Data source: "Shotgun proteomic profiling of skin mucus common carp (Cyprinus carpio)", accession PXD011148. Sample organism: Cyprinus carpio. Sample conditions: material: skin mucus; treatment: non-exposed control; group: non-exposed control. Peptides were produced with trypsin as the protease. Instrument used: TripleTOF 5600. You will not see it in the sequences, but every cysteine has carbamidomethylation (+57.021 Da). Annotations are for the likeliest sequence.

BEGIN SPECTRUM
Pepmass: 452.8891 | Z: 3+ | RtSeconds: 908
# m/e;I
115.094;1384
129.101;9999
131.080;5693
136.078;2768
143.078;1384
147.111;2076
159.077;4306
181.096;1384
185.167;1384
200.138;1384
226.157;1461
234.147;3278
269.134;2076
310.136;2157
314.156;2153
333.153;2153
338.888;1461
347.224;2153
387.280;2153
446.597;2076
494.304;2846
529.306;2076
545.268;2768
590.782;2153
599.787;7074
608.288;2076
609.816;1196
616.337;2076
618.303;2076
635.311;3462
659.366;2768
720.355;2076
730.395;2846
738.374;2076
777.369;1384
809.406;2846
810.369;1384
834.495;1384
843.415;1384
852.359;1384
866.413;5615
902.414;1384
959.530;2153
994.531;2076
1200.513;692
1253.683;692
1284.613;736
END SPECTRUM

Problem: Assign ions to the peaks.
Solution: 129.101 y1-H2O; 131.080 a2; 147.111 y1; 159.077 b2; 234.147 y2; 347.224 y3; 494.304 y4; 590.782 y11-H2O^2+; 599.787 y11^2+; 635.311 y12^2+; 720.355 y6-H2O; 738.374 y6; 809.406 y7; 866.413 y8; 994.531 y9

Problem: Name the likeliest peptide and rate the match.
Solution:
  SAGM[+15.9949]KGAEDFISK: 99%

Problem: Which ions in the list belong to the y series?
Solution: y1, y2, y3, y4, y6, y7, y8, y9, y11 and y12.

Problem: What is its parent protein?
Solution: Gelsolin (LOC109063265, A0A9Q9Y341), residues 304 to 316.

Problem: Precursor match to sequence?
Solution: The mass error is +4.7 ppm, as the calculated m/z is 452.8870.